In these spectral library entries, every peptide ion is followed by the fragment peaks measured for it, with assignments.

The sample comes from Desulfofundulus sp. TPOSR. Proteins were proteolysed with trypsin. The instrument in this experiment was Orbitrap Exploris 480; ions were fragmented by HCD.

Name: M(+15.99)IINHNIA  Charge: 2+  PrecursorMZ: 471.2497
102.056	9	?
110.072	34	imm. H
120.082	8	?
129.103	46	?
130.087	8	?
136.076	29	?
141.103	8	?
143.119	9	?
147.114	8	?
159.094	7	?
169.134	33	?
175.121	15	?
200.142	13	?
203.140	10	y(2)
233.133	100	a(2)
235.145	21	?
244.131	11	?
252.111	19	?
261.130	17	b(2)
281.162	13	?
313.163	10	b(5) 2+
322.175	25	?
324.185	7	?
338.184	90	?
340.157	25	?
356.185	13	?
361.672	8	b(6)-NH3 2+
366.154	7	int. NHN
370.182	38	b(6) 2+
372.216	8	?
374.215	14	b(3)
380.731	32	?
386.181	19	?
394.728	23	?
412.729	19	?
413.224	9	?
430.739	10	?
431.237	11	?
439.253	21	precursor-CH4SO 2+
441.229	7	?
443.240	7	?
443.316	7	?
454.238	17	y(4)
479.236	35	int. INHN
547.315	8	?
561.318	10	b(5)-CH4SO
564.325	11	?
568.288	15	y(5)
575.286	8	?
582.256	10	?
592.322	28	?
602.306	13	?
625.316	13	b(5)
647.328	13	?
664.342	14	y(6)-NH3
675.353	11	?
679.312	35	?
680.301	7	?
681.369	33	y(6)
739.365	27	b(6)
740.352	13	?
794.450	8	y(7)
804.436	9	?
842.411	11	?
Assignment confidence: confident

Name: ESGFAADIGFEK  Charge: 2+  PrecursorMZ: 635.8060
102.055	28	a(1)
106.051	7	?
120.071	5	?
120.081	100	imm. F
126.055	4	?
129.103	6	y(1)-H2O
147.114	7	y(1)
171.078	9	?
175.121	4	?
177.103	22	int. GF-CO
181.061	14	?
189.088	16	a(2)
199.072	14	b(2)-H2O
201.123	5	?
205.098	8	int. GF
205.120	21	?
210.089	9	?
215.141	7	?
217.084	12	b(2)
243.135	12	?
256.095	10	b(3)-H2O
258.111	4	int. AAD
258.146	7	y(2)-H2O
269.109	6	?
274.104	12	b(3)
276.162	11	?
292.131	8	int. SGF
344.182	5	?
357.160	4	?
375.168	43	?
393.181	11	?
403.163	30	b(4)-H2O
403.732	17	?
412.739	17	?
419.247	12	?
423.225	8	y(3)
446.277	5	?
460.275	20	?
469.280	5	?
474.201	14	b(5)-H2O
480.247	36	y(4)
497.323	15	?
504.246	4	?
524.797	4	?
533.800	11	?
570.280	5	?
575.289	5	?
593.333	44	y(5)
632.307	4	?
645.287	4	?
708.361	44	y(6)
723.419	18	?
779.397	81	y(7)
806.459	24	?
824.469	36	?
850.436	97	y(8)
909.559	9	?
937.550	31	?
997.508	10	y(9)
998.497	5	?
1038.599	13	?
1054.523	24	y(10)
1066.306	3	?
1066.596	99	?
Assignment confidence: confident